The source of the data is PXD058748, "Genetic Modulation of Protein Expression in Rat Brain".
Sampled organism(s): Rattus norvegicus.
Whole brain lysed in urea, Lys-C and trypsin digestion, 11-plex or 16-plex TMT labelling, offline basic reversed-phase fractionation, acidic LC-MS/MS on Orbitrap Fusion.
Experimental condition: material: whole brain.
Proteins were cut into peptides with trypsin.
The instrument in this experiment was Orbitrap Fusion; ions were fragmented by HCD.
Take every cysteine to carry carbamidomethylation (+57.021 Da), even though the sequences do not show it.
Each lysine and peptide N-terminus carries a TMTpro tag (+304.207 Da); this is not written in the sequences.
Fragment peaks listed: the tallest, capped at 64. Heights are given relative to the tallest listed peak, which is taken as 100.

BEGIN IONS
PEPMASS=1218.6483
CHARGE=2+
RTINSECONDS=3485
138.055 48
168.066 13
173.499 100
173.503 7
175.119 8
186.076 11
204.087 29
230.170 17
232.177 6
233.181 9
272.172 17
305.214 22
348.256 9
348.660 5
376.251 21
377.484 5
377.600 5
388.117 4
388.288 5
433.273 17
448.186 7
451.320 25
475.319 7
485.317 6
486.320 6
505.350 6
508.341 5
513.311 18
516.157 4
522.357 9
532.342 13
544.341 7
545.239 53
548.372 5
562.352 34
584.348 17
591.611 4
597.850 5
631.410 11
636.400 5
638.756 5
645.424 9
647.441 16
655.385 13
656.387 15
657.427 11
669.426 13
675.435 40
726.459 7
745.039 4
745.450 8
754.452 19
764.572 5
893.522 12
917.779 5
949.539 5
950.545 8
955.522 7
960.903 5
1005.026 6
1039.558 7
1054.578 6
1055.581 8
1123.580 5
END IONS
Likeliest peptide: AHAAVWNAQEAQADFAK 99%
Molecular formula: C97[13C]14H168N26[15N]4O31
Explained intensity: 22%
Cleavages seen: 9 of 16
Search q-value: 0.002
Fragment annotation: intact tag = 305.214 | a1 = 348.256 | b1 = 376.251 | y1 = 451.320 | a2 = 485.317 | b2 = 513.311 | y2 = 522.357 | b3 = 584.348 | b4 = 655.385 | y3 = 669.426 | a5 = 726.459 | b5 = 754.452 | b7 = 1054.578